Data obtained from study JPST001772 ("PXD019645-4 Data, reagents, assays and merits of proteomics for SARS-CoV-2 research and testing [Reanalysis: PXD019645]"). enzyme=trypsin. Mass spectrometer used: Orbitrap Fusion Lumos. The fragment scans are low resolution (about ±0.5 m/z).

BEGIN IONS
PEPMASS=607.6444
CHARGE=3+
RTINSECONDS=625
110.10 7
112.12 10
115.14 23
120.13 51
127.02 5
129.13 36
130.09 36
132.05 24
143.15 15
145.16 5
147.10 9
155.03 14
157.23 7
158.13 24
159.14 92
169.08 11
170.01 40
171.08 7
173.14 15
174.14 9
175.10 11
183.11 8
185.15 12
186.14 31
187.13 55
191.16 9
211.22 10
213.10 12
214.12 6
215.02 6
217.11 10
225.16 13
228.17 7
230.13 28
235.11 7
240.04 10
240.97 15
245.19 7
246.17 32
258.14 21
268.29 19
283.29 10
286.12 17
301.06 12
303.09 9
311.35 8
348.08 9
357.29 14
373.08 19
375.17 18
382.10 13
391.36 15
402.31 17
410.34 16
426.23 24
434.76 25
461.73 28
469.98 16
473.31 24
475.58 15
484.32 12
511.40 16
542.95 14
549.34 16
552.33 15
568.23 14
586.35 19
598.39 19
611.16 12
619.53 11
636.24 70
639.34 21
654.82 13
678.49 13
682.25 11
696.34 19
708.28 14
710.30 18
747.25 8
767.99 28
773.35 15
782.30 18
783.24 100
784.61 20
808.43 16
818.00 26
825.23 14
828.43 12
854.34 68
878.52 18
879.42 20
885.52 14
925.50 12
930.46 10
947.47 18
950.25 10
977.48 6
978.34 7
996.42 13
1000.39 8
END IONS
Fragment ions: 120.13 -> immonium F, 129.13 -> y1-H2O, 147.10 -> y1, 159.14 -> immonium W, 187.13 -> b3(2+), 228.17 -> y2-H2O, 230.13 -> a2, 240.04 -> b2-H2O, 246.17 -> y2, 258.14 -> b2, 373.08 -> b3, 375.17 -> y3, 484.32 -> b10(2+), 549.34 -> y5, 636.24 -> y6, 696.34 -> y14(2+), 782.30 -> y16(2+), 783.24 -> y7, 818.00 -> y17(2+), 825.23 -> b8, 854.34 -> y8, 925.50 -> y9, 978.34 -> y10-H2O, 996.42 -> y10
Proposed peptide: WADGKGPLAAAFSSSEVK
Confidence: almost certain, 99%
Modified residues: none | Calculated mass: 1819.9105 Da | Bonds covered: 13 of 17 | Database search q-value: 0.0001 | Order taken from the database: K5-L8